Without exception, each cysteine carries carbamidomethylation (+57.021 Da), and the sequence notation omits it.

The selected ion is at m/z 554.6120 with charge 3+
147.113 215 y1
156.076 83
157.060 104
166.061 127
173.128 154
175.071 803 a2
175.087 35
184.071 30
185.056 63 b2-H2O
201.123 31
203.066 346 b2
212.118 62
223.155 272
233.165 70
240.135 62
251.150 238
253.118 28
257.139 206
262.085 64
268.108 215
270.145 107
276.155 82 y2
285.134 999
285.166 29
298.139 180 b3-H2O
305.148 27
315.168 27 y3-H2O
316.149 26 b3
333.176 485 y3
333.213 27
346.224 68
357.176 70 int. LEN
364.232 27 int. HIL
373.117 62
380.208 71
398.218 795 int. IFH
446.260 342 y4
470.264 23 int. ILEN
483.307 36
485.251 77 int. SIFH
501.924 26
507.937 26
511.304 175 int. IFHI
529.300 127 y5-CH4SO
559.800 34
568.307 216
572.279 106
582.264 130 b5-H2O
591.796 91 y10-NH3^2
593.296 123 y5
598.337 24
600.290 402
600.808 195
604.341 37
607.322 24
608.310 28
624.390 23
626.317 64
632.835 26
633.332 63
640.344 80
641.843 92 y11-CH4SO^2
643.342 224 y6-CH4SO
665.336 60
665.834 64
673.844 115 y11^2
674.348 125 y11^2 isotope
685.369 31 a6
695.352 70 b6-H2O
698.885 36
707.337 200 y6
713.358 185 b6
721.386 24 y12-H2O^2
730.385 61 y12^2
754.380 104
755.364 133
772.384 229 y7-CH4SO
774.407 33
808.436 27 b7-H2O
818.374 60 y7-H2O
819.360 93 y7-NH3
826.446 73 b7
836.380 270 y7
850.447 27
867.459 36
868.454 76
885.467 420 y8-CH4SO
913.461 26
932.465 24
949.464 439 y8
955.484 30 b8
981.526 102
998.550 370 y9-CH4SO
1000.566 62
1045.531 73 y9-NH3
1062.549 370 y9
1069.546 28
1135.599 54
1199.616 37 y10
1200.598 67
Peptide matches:
1. DSIFHILENM[Oxidation]LGEK (confidence 0.99)
PTMs: oxidation on M10 | Molecular formula: C73H116N18O24S | Bond coverage: 12 of 13 | Order not fixed by the main ion series: D1-S2

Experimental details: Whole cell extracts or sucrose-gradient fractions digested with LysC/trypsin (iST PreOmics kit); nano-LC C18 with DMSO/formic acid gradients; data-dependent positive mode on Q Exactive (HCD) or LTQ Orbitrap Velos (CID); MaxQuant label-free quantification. Conditions of this sample: organism: Bdellovibrio bacteriovorus; material: cells; extract: whole cell extract; method: Q Exactive, HCD, 120 min gradient. Enzyme: trypsin. Acquired with HCD fragmentation.